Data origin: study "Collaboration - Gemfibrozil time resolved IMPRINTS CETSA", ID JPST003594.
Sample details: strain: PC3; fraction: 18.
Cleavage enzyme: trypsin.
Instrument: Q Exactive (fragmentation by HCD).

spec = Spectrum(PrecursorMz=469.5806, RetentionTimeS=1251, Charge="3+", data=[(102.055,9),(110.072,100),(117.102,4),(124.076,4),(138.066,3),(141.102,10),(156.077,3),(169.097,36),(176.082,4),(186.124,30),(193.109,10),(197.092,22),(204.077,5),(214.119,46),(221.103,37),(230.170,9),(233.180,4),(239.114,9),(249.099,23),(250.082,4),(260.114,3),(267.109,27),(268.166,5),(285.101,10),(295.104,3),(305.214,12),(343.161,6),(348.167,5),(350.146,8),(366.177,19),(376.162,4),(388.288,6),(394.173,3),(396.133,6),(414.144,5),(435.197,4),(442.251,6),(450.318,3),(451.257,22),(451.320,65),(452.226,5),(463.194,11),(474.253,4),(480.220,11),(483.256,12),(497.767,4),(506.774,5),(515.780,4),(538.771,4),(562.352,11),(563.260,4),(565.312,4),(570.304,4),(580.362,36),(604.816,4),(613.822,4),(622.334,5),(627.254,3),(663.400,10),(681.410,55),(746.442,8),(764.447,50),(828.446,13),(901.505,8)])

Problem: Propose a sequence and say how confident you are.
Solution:
1. VNVEHM(ox)TEK(tmtpro) (firm)

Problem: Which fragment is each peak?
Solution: y1 451.320, y2 580.362, y3 681.410, y4 828.446, y5^2+ 483.256, b2 214.119, y2-H2O 562.352, y3-H2O 663.400, y4-CH4SO 764.447, y5-CH4SO 901.505, y5-CH4SO^2+ 451.257, y5-H2O^2+ 474.253, y6-H2O^2+ 538.771, b2-NH3 197.092, a2 186.124, int. EH-CO 239.114, int. EH-H2O 249.099, int. EH 267.109, int. HM(ox) 285.101, int. NVE 343.161, int. VEH-H2O 348.167, int. VEH 366.177, int. EHM(ox)-H2O 396.133, int. EHM(ox) 414.144, int. NVEH 480.220, immonium E 102.055, immonium H 110.072, whole tag 305.214